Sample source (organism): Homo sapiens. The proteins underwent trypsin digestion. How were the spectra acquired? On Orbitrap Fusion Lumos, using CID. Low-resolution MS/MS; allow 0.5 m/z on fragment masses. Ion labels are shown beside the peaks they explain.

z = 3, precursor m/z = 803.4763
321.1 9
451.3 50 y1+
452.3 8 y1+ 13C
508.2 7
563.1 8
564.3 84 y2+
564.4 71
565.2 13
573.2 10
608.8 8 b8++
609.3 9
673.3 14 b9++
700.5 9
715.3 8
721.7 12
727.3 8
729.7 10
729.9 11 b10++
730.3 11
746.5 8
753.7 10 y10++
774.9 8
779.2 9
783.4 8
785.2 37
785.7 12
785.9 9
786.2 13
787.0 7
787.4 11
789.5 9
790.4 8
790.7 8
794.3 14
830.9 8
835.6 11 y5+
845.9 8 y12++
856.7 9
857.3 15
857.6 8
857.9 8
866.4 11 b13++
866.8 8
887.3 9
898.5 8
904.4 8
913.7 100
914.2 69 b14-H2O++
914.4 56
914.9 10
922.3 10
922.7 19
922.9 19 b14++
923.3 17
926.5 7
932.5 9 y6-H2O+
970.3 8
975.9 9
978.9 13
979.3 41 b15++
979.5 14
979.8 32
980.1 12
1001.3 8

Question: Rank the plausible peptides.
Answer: [TMTpro]-TLAEIAK[Glutaryl]AELDGTILK[TMTpro]
Estimated confidence: fairly high

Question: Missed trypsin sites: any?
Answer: No missed sites.